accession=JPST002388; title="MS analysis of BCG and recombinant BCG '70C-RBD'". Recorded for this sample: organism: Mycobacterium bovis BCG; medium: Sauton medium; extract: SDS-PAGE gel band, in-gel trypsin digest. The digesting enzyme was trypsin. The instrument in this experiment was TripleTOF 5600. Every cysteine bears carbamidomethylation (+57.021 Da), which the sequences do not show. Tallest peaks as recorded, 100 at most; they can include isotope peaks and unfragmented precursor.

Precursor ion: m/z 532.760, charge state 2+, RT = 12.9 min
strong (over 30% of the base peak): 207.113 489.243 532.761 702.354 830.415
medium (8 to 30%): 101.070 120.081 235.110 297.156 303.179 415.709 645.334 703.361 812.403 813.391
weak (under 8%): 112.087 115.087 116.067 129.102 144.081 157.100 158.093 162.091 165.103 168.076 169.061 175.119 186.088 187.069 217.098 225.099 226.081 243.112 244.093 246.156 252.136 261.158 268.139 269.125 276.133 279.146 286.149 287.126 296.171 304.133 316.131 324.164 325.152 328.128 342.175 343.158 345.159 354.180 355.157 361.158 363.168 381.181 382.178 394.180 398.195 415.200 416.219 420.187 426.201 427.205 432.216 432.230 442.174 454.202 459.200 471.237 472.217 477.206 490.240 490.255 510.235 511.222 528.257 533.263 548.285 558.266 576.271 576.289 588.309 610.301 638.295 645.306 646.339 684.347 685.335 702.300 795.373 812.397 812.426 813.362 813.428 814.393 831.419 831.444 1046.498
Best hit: SFQGGVGEGAR [high, 99%]
Modified residues: none
Calculated mass: 1063.5047 Da
Share of listed intensity explained: 81%
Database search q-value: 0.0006
Order taken from the database: S1-F2
Labelled peaks: 101.07 immonium Q, 112.09 immonium R-NH3, 120.08 immonium F, 158.09 y1-NH3, 169.06 GE-H2O internal, 175.12 y1, 186.09 QG internal, 187.07 GE internal, 207.11 a2, 217.10 b2-H2O, 226.08 GEG-H2O internal, 235.11 b2, 244.09 GEG internal, 246.16 y2, 276.13 FQ internal, 286.15 y3-NH3, 303.18 y3, 342.18 QGGV internal, 343.16 GVGE internal, 345.16 b3-H2O, 363.17 b3, 415.20 y4-NH3, 415.71 y9++, 420.19 b4, 432.22 y4, 459.20 b5-H2O, 471.24 y5-H2O, 472.22 y5-NH3, 477.21 b5, 489.24 y5, 532.76 p++, 533.26 p++ 13C, 548.29 a6, 558.27 b6-H2O, 576.27 b6, 588.31 y6, 645.33 y7, 646.34 y7 13C, 684.35 y8-H2O, 685.34 y8-NH3, 702.35 y8, 703.36 y8 13C, 812.40 y9-H2O, 813.39 y9-NH3, 814.39 y9-NH3 13C, 830.42 y9, 831.42 y9 13C